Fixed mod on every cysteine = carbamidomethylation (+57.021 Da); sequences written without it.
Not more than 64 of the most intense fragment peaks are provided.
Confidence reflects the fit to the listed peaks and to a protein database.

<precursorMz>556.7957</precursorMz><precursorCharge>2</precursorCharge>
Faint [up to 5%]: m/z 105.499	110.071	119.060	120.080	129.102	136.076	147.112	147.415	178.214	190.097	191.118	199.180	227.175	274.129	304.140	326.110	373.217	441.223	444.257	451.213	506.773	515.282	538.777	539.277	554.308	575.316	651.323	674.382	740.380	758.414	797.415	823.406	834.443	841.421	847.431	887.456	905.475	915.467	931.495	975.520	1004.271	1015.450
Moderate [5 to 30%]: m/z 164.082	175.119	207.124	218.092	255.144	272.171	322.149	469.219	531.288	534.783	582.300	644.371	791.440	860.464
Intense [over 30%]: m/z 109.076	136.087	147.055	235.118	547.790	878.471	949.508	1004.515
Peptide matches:
#1 (+26)-HASFLSATPR (low)
Precursor neutral mass: 1111.577 Da
Ions assigned:
110.071  Imm-H
120.080  Imm-F
136.087  a1+
164.082  b1+
175.119  y1+
207.124  a2+
235.118  b2+
255.144  y2-NH3+
272.171  y2+
304.140  b3-H2O+
322.149  b3+
373.217  y3+
441.223  a4+
444.257  y4+
451.213  b4-H2O+
469.219  b4+
531.288  y5+
547.790  precursor-H2O++
554.308  a5+
582.300  b5+
644.371  y6+
651.323  b6-H2O+
791.440  y7+
823.406  b8-H2O+
841.421  b8+
860.464  y8-H2O+
878.471  y8+
931.495  y9-H2O+
949.508  y9+

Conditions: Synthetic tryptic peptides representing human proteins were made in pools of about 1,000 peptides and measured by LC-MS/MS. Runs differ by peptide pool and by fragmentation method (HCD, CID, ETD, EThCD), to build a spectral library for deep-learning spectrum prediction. Conditions of this sample: run type: standard; material: synthetic tryptic peptide pool. Acquisition details: instrument Orbitrap Fusion ETD, fragmentation HCD. Source: synthetic peptides.